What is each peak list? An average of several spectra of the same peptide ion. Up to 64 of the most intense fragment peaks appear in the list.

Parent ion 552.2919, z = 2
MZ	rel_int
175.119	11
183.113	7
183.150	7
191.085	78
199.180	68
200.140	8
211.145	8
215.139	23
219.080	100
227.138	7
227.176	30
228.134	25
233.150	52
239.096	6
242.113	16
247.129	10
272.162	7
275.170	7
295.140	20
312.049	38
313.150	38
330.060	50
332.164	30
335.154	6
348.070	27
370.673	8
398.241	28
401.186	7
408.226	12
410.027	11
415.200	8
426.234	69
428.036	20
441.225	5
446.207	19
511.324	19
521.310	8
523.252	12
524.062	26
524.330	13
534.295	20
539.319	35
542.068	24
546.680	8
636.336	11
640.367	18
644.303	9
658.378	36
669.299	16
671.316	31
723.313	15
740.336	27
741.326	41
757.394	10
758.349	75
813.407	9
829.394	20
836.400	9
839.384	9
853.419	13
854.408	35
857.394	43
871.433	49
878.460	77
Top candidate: SMLNPGSALLT (0.99)
Modified residues: none; Formula: C47H82N12O16S; Theoretical neutral mass: 1102.5692 Da; Taxon: Escherichia coli; Stretches of unproven order: S1-M2, P5-A8, L10-T11
Labelled peaks: y2 = 233.150, y7 = 658.378, b2 = 219.080, b3 = 332.164, b4 = 446.207, b8 = 758.349, b9 = 871.433, y2-H2O = 215.139, y7-H2O = 640.367, b7-H2O = 669.299, b8-H2O = 740.336, b8-NH3 = 741.326, b9-H2O = 853.419, b9-NH3 = 854.408, a2 = 191.085, internal-PGS = 242.113, internal-SAL = 272.162, internal-PGSA = 313.150, internal-PGSAL = 426.234, internal-PGSALL = 539.319

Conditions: The material is from Escherichia coli. For these spectra the fragmentation method was HCD.